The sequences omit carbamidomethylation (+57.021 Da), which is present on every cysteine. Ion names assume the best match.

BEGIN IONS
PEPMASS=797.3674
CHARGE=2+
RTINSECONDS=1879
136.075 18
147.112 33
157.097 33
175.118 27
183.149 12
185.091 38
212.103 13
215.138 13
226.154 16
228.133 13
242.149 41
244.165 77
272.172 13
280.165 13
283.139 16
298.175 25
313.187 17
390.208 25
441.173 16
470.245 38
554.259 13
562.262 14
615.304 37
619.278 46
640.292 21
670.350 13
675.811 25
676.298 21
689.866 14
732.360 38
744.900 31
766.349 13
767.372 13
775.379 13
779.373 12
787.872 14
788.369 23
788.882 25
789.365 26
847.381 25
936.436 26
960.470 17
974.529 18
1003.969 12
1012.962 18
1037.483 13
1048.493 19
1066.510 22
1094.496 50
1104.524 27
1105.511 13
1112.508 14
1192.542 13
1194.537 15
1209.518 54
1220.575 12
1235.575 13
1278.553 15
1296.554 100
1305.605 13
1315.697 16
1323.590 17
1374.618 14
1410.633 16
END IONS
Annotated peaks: y1 +R = 175.118 | y4 +GHT = 470.245 | y7 +GFD = 789.365 | y8 +F = 936.436 | y9 +T = 1037.483 | y10 +G = 1094.496 | y11 +N[Deamidated] = 1209.518 | y12 +S = 1296.554 | b2 +SP = 185.091 | b3 +I = 298.175 | y12-18 = 1278.553 | b3-18 = 280.165 | b7-18 = 640.292 | a2 = 157.097
Putative peptide: SPISN[Deamidated]GTFGFDGHTR
Estimated confidence: 99%
Elemental formula: C69H100N20O24; Error: -1.1 ppm; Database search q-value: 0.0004; Residues whose order the peaks leave open: S1-P2, G9-D11, G12-T14

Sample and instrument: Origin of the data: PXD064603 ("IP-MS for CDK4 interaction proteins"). Sample organism: Homo sapiens. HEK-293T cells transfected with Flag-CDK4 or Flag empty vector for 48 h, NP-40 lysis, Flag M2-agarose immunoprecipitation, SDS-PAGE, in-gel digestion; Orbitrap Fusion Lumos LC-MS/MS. Sample details: strain: HEK-293T; material: cells; genotype: Flag empty vector; treatment: anti-Flag immunoprecipitation; time: 48 h after transfection; extract: Flag M2-agarose pull-down, SDS-PAGE. The proteins had been digested by trypsin. Instrument and fragmentation method: Orbitrap Fusion Lumos, HCD.